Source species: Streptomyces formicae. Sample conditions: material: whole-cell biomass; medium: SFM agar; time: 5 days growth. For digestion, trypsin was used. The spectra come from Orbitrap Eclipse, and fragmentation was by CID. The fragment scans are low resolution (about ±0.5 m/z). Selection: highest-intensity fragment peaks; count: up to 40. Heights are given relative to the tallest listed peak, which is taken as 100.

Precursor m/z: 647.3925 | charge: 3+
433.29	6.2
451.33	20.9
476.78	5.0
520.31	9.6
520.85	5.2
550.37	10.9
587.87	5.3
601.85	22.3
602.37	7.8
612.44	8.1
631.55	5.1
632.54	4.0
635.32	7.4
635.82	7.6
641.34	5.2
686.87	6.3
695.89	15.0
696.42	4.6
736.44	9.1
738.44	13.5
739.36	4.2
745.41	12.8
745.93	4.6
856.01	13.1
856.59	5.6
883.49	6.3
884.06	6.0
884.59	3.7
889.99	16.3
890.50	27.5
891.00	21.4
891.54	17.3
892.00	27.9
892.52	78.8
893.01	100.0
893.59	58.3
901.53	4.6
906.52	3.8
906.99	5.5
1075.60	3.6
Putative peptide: (+304.21)-K(+304.21)GASSYSTVK(+304.21)
Confidence in the match: high
Alternatives: none
PTMs: a TMTpro tag on the N-terminus, a TMTpro tag on K1 and a TMTpro tag on K10
Formula: C68[13C]21H149N15[15N]6O25
Theoretical neutral mass: 1939.1560 Da
Explained intensity: 23%
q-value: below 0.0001
Taxon: Streptomyces formicae
Order not shown by the fragments: K1-A3, S7-T8
Peaks accounted for: y1 at 451.33 | b4^2 at 476.78 | b5^2 at 520.31 | y2 at 550.37 | b6^2 at 601.85 | b8^2 at 695.89 | b9-H2O^2 at 736.44 | y4 at 738.44 | y4 M+1 at 739.36 | b9^2 at 745.41 | y5-H2O at 883.49 | y5 at 901.53 | y7 at 1075.60